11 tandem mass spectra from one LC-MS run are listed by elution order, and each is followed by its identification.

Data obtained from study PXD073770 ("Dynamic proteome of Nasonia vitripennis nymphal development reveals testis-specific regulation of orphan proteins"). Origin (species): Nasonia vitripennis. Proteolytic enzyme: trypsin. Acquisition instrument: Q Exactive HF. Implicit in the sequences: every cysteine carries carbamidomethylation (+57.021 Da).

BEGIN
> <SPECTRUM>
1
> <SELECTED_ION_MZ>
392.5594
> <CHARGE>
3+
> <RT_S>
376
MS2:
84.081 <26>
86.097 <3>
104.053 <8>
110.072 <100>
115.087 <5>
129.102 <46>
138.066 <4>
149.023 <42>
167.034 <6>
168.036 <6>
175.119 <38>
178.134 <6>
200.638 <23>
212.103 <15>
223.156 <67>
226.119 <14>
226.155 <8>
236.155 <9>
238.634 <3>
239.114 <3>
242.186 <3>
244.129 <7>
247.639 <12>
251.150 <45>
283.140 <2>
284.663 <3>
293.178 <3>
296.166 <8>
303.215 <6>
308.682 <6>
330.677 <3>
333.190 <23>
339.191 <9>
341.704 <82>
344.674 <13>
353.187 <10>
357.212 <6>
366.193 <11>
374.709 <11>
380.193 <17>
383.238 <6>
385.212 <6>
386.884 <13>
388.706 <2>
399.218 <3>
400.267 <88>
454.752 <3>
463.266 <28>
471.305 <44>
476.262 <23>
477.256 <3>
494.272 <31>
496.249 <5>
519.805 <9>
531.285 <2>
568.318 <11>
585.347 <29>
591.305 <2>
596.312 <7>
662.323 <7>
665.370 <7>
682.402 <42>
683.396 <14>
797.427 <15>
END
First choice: HIKDPNAPKR [almost certain]
Mods: none
Backbone bonds with an ion: 9 of 9
Residues the ladder does not order: none
Marked peaks:
175.119	y1+
303.215	y2+
400.267	y3+
200.638	y3++
471.305	y4+
236.155	y4++
585.347	y5+
293.178	y5++
682.402	y6+
341.704	y6++
797.427	y7+
399.218	y7++
463.266	y8++
519.805	y9++
251.150	b2+
494.272	b4+
247.639	b4++
296.166	b5++
353.187	b6++
388.706	b7++
383.238	y3-NH3+
568.318	y5-NH3+
284.663	y5-NH3++
665.370	y6-NH3+
333.190	y6-NH3++
454.752	y8-NH3++
476.262	b4-H2O+
238.634	b4-H2O++
344.674	b6-NH3++
380.193	b7-NH3++
223.156	a2+
386.884	precursor-NH3+++
212.103	internal-PN
226.155	internal-PK
242.186	internal-IK
244.129	internal-KD
283.140	internal-PNA
357.212	internal-IKD
84.081	K-NH3 immonium
86.097	L/I immonium
110.072	H immonium

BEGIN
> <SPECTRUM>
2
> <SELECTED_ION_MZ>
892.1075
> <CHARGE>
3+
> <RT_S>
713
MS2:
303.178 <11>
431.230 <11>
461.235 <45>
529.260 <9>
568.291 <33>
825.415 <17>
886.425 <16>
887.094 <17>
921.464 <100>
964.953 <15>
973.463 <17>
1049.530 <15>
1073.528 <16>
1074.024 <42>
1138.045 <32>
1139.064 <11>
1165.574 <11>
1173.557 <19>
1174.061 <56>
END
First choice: AEKAESIQQQQQQQQPQQHQQR [highly likely]
Mods: none
Backbone bonds with an ion: 10 of 21
Residues the ladder does not order: A1-E2, S6-I7, P16-Q18, Q21-R22
Marked peaks:
303.178	y2+
431.230	y3+
568.291	y4+
921.464	y7+
461.235	y7++
1049.530	y8+
973.463	y15++
1073.528	y17++
1138.045	y18++
1173.557	y19++
825.415	y20+++
529.260	b5+
964.953	y15-NH3++
886.425	precursor-NH3+++

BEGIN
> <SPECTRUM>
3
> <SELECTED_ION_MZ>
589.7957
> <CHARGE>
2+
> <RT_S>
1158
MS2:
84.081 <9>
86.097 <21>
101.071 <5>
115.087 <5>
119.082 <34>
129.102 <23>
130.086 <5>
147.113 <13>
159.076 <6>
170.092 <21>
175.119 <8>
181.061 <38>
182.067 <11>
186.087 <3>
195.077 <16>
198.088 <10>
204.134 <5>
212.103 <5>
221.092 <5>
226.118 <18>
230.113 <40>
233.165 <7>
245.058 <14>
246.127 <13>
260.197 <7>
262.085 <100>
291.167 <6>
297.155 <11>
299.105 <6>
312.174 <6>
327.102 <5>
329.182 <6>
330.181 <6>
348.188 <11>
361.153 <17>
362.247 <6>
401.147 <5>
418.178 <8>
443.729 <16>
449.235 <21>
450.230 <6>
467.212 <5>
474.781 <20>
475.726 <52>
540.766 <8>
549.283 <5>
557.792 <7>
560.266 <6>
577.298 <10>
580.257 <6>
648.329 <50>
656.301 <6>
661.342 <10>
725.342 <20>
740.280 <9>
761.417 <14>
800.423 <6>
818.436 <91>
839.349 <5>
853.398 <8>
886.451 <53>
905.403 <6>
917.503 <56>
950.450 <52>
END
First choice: NM[+15.9949]VGIAQTGSGK [almost certain]
Mods: oxidation on M2
Backbone bonds with an ion: 10 of 11
Taxon: Nasonia vitripennis
Residues the ladder does not order: N1-M2
Marked peaks:
147.113	y1+
204.134	y2+
291.167	y3+
348.188	y4+
449.235	y5+
577.298	y6+
648.329	y7+
761.417	y8+
818.436	y9+
917.503	y10+
262.085	b2+
361.153	b3+
418.178	b4+
129.102	y1-H2O+
130.086	y1-NH3+
330.181	y4-H2O+
560.266	y6-NH3+
800.423	y9-H2O+
198.088	b2-CH4SO+
245.058	b2-NH3+
297.155	b3-CH4SO+
401.147	b4-NH3+
557.792	precursor-CH4SO++
159.076	internal-TG
212.103	internal-QT-H2O
230.113	internal-QT
84.081	K-NH3 immonium
86.097	L/I immonium
101.071	Q immonium

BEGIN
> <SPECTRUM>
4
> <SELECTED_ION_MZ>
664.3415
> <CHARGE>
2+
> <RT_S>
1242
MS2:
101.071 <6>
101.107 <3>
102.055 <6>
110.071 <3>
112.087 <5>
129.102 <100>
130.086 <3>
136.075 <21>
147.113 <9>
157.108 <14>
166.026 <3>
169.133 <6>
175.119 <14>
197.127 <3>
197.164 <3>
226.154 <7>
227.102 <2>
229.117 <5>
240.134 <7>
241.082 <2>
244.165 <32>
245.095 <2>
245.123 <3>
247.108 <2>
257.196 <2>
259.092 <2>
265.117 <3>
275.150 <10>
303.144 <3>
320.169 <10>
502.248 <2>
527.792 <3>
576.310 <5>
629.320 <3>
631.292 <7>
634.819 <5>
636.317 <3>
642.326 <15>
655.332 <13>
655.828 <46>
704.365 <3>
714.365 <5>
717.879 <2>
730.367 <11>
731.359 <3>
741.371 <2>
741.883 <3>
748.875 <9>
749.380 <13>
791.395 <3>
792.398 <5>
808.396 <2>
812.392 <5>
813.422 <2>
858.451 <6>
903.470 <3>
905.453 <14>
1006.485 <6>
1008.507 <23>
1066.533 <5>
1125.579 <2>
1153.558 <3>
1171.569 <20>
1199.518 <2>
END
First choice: RYPVTGQTYSR [almost certain]
Mods: none
Backbone bonds with an ion: 6 of 10
Taxon: Nasonia vitripennis
Residues the ladder does not order: P3-V4, T5-T8
Marked peaks:
175.119	y1+
812.392	y7+
1008.507	y9+
1171.569	y10+
320.169	b2+
903.470	b8+
1066.533	b9+
1153.558	b10+
157.108	y1-H2O+
245.123	y2-NH3+
636.317	y5-H2O+
303.144	b2-NH3+
655.332	precursor-H2O++
655.828	precursor-NH3++
101.071	Q immonium
112.087	R-NH3 immonium
136.075	Y immonium

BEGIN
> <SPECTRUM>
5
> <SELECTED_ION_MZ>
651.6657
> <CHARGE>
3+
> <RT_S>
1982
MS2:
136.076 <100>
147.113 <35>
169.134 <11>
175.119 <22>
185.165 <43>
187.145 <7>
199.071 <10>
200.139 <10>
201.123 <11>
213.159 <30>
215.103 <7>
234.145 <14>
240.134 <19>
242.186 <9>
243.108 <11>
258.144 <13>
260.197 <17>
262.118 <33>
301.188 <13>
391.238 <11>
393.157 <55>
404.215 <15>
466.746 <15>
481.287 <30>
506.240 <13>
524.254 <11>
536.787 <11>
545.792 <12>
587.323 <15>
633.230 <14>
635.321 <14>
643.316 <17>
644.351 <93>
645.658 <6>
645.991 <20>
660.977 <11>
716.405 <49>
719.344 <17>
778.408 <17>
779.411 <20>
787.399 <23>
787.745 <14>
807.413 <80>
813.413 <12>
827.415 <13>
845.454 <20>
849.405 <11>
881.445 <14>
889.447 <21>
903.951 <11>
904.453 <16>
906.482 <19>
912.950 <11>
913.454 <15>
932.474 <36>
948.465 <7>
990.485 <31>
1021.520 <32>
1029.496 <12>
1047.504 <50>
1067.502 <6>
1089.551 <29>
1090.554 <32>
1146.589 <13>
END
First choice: RGPGLYYVDSEGTRTPGK [almost certain]
Mods: none
Backbone bonds with an ion: 9 of 17
Taxon: Nasonia vitripennis
Residues the ladder does not order: R1-L5, G12-T15, P16-G17
Marked peaks:
147.113	y1+
301.188	y3+
716.405	y7+
845.454	y8+
932.474	y9+
466.746	y9++
1047.504	y10+
524.254	y10++
1146.589	y11+
481.287	b5+
644.351	b6+
807.413	b7+
404.215	b7++
906.482	b8+
1021.520	b9+
903.951	b17++
1029.496	y10-H2O+
889.447	b8-NH3+
645.658	precursor-H2O+++
645.991	precursor-NH3+++
215.103	internal-VD
136.076	Y immonium
904.453	b17++ isotope

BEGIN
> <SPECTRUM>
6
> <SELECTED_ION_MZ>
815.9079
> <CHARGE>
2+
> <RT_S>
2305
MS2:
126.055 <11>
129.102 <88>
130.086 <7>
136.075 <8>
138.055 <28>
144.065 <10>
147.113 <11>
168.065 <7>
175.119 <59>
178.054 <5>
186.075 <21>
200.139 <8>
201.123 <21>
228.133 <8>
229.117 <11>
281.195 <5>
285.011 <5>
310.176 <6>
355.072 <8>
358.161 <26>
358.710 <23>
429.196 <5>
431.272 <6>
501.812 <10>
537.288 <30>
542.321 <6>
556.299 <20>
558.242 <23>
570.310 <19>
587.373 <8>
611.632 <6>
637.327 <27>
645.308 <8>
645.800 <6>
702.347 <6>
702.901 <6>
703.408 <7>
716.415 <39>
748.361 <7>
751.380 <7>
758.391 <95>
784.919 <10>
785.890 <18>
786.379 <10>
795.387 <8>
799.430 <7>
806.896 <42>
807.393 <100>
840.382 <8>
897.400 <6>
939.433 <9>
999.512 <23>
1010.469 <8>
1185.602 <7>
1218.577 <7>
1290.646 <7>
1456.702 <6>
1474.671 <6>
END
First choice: DLEAELEDERKQR [almost certain]
Mods: none
Backbone bonds with an ion: 9 of 12
Residues the ladder does not order: L6-D8, K11-Q12
Marked peaks:
175.119	y1+
431.272	y3+
587.373	y4+
716.415	y5+
537.288	y8++
637.327	y10++
758.391	y12++
229.117	b2+
358.161	b3+
429.196	b4+
558.242	b5+
1456.702	b12+
201.123	a2+
806.896	precursor-H2O++
807.393	precursor-NH3++

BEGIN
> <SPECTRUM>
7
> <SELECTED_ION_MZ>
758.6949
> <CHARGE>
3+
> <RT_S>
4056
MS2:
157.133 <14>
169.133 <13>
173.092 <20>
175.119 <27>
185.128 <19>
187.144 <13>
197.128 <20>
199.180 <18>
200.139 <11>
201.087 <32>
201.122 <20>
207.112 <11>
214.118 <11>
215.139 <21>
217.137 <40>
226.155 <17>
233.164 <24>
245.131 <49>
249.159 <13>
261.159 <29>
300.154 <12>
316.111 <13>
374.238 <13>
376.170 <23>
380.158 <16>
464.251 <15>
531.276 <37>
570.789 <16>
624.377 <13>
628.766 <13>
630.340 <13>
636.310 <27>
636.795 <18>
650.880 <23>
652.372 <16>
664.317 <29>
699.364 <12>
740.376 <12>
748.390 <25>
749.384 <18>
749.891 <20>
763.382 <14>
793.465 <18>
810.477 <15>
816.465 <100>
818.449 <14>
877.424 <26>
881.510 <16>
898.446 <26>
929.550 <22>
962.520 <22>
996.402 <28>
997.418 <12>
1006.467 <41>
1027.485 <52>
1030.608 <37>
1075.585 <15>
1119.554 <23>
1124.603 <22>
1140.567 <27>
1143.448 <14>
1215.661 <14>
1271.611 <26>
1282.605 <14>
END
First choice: AEDM[+15.9949]AELTCLNEASVLHNLK [highly likely]
Mods: oxidation on M4
Backbone bonds with an ion: 9 of 19
Residues the ladder does not order: A1-E2, M4-L7, C9-L10, N11-E12, S14-V15, L16-H17, N18-K20
Marked peaks:
374.238	y3+
624.377	y5+
810.477	y7+
881.510	y8+
1124.603	y10+
699.364	y12++
749.891	y13++
201.087	b2+
316.111	b3+
793.465	y7-NH3+
173.092	a2+
Likely co-fragmented peptide: EAVNATLPVGVVMSK, 2+, precursor 757.92. Ions: b3+ 300.154, y4+ 464.251, y8+ 816.465, y9+ 929.550

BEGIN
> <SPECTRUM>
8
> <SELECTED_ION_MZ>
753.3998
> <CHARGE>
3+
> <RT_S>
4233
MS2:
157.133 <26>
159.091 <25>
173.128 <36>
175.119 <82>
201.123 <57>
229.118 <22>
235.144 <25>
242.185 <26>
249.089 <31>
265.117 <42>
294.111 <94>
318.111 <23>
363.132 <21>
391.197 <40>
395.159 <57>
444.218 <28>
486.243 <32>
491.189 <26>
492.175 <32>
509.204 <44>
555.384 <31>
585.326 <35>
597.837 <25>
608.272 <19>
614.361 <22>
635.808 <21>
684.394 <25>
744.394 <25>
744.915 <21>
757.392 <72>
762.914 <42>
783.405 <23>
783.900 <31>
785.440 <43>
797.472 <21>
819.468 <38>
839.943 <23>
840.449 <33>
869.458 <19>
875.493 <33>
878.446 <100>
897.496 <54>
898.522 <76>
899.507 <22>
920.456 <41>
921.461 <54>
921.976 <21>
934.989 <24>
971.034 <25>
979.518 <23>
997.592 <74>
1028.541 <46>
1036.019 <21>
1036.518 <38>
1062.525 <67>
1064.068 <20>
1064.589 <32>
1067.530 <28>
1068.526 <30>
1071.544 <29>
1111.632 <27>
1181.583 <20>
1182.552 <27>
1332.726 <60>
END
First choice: MADFGVLHRNELSGALTGLTR [highly likely]
Mods: none
Backbone bonds with an ion: 8 of 20
Residues the ladder does not order: G5-L7, H8-E11, S13-T20
Marked peaks:
175.119	y1+
875.493	y9+
762.914	y14++
897.496	y17++
971.034	y18++
1028.541	y19++
1064.068	y20++
318.111	b3+
635.808	b11++
Likely co-fragmented peptide: SILKIDDIVNTM[+15.9949]Q, 2+, precursor 753.40. Ions: b2+ 201.123, y2+ 294.111, y3+ 395.159, y4+ 509.204, b5+ 555.384, y5+ 608.272, b7+ 785.440, b8+ 898.522, b9+ 997.592, b10+ 1111.632

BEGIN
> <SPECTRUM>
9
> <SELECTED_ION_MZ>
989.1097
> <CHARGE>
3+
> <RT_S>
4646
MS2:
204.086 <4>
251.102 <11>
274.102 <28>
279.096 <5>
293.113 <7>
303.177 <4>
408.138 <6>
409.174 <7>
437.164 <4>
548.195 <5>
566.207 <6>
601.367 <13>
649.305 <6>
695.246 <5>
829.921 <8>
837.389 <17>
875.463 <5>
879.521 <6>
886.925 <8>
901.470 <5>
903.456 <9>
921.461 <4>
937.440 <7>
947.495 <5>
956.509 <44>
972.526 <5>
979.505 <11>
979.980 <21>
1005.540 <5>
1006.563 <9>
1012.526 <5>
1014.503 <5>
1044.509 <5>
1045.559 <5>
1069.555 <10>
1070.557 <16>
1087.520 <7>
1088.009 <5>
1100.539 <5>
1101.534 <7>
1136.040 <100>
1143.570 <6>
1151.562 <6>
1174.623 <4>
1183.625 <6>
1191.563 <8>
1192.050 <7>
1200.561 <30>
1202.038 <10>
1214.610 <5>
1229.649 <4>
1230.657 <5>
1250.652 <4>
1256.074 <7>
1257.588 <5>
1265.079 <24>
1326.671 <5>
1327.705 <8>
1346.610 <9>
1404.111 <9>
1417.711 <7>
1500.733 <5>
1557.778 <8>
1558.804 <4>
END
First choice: SADYEEPSQWVGSDRDYTYDELLAR [highly likely]
Mods: none
Backbone bonds with an ion: 11 of 24
Taxon: Nasonia vitripennis
Residues the ladder does not order: S1-A2, S8-Q9, G12-D16, Y17-D20, E21-R25
Marked peaks:
601.367	y5+
1143.570	y9+
837.389	y14++
886.925	y15++
979.980	y16++
1087.520	y18++
1136.040	y19++
1200.561	y20++
1265.079	y21++
1346.610	y22++
1404.111	y23++
274.102	b3+
437.164	b4+
566.207	b5+
695.246	b6+
1191.563	y20-H2O++
1192.050	y20-NH3++
1256.074	y21-H2O++
548.195	b5-H2O+
409.174	a4+
251.102	internal-DY-CO
279.096	internal-DY
293.113	internal-YE
408.138	internal-DYE
Likely co-fragmented peptide: VAFTGSTEIGHLIM[+15.9949]QAAGR, 2+, precursor 988.00. Ions: y3+ 303.177, y6+ 649.305, y10+ 1069.555, b11+ 1100.539

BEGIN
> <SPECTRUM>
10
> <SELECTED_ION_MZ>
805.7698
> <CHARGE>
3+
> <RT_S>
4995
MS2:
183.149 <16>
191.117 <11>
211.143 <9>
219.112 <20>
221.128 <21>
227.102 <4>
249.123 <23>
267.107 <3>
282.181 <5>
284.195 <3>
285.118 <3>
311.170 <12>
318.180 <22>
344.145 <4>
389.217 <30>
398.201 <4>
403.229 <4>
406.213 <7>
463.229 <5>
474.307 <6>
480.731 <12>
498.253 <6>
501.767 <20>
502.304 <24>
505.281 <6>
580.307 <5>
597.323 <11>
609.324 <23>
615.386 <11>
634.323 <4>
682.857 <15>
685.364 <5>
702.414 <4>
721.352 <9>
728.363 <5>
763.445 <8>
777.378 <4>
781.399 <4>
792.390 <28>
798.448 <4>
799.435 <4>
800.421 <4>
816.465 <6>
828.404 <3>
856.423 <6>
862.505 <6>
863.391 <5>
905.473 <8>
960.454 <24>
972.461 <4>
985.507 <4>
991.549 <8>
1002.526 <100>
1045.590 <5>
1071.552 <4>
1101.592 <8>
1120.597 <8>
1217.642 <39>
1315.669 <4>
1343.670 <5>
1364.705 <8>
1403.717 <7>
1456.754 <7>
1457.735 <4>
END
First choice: AFVAIISNPVNSTVPIASEVMQK [almost certain]
Mods: none
Backbone bonds with an ion: 16 of 22
Taxon: Nasonia vitripennis
Residues the ladder does not order: A1-F2, P9-V10, N11-T13, M21-K23
Marked peaks:
406.213	y3+
505.281	y4+
634.323	y5+
721.352	y6+
792.390	y7+
905.473	y8+
1002.526	y9+
501.767	y9++
1101.592	y10+
1403.717	y13+
800.421	y15++
219.112	b2+
318.180	b3+
389.217	b4+
502.304	b5+
615.386	b6+
702.414	b7+
816.465	b8+
985.507	y9-NH3+
798.448	b8-H2O+
799.435	b8-NH3+
191.117	a2+
474.307	a5+
183.149	internal-PI-CO
211.143	internal-PI
282.181	internal-PIA
284.195	internal-VAI
311.170	internal-NPV
398.201	internal-SNPV
498.253	internal-PIASE
597.323	internal-PIASEV

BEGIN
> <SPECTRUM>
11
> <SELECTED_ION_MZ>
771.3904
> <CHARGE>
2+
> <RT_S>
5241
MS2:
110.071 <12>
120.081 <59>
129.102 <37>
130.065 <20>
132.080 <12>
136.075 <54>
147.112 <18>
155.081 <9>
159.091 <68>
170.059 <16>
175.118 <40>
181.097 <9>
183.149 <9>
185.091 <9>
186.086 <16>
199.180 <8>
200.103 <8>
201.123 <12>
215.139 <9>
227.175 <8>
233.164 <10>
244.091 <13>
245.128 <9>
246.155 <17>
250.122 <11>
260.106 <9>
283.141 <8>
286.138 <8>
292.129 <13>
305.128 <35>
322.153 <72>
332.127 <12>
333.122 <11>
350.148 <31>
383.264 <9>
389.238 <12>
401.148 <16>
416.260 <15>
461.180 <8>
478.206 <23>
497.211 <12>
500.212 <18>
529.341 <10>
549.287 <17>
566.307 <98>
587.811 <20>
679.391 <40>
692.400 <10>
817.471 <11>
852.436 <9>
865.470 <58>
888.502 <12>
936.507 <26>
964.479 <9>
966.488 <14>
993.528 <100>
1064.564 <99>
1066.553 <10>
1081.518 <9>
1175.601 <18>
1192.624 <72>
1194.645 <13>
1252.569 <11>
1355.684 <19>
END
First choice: WYQAGAWLPFFR [almost certain]
Mods: none
Backbone bonds with an ion: 9 of 11
Taxon: Nasonia vitripennis
Residues the ladder does not order: P9-F11
Marked peaks:
175.118	y1+
566.307	y4+
679.391	y5+
865.470	y6+
936.507	y7+
993.528	y8+
1064.564	y9+
1192.624	y10+
1355.684	y11+
350.148	b2+
478.206	b3+
1175.601	y10-NH3+
461.180	b3-NH3+
322.153	a2+
200.103	internal-QA
245.128	internal-PF
292.129	internal-YQ
120.081	F immonium
136.075	Y immonium
159.091	W immonium